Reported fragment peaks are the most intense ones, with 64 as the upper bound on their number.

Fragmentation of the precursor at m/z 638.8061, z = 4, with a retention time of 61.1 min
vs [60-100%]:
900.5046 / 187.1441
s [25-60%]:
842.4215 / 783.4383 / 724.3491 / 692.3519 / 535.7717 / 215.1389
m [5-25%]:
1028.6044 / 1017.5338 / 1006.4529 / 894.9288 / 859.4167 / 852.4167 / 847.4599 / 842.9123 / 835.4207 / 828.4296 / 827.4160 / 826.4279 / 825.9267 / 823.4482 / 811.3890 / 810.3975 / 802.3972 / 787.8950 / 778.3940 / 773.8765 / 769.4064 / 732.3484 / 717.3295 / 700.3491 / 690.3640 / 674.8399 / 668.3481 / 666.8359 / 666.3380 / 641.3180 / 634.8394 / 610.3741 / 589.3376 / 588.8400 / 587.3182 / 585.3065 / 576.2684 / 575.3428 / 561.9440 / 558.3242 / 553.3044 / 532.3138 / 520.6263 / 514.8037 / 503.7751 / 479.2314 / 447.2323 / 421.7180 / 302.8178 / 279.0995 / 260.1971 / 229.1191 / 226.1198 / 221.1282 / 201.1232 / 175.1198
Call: TIIDM[Oxidation]SSANGVDYVIM[Oxidation]GMPHRGR
Certainty: uncertain, 55%
Competing matches: TIIDM[Oxidation]SSANGVDYVIMGM[Oxidation]PHRGR - uncertain, 45%
The site of the modification is ambiguous.
Taxon: Mus musculus
Observed mass: 2551.195 Da
Fragment annotation, assuming the first: 175.1198 -> y1 | 479.2314 -> y8++ | 535.7717 -> y9++ | 585.3065 -> y10++ | 666.8359 -> y11++ | 724.3491 -> y12++ | 773.8765 -> y13++ | 802.3972 -> y14++ | 859.4167 -> y15++ | 894.9288 -> y16++ | 215.1389 -> b2 | 1006.4529 -> b10 | 447.2323 -> y8-CH4SO++ | 503.7751 -> y9-CH4SO++ | 553.3044 -> y10-CH4SO++ | 634.8394 -> y11-CH4SO++ | 692.3519 -> y12-CH4SO++ | 827.4160 -> y15-CH4SO++ | 700.3491 -> b7-CH4SO | 187.1441 -> a2
Looks chimeric with: TFKPIDLSDLK (2+), giving 260.1971 -> y2 | 575.3428 -> y5 | 690.3640 -> y6 | 900.5046 -> y8 | 1028.6044 -> y9

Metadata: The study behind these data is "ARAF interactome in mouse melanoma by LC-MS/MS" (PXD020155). organism=Mus musculus. Experimental condition: strain: NRAS-mutated mouse melanoma cells; material: cultured melanoma cells; medium: HAM F-12 with 10% fetal bovine serum; extract: anti-ARAF immunoprecipitation, on-bead tryptic digest. Enzyme used for proteolysis: trypsin. Fragment spectra were generated by HCD and measured on Q Exactive HF-X.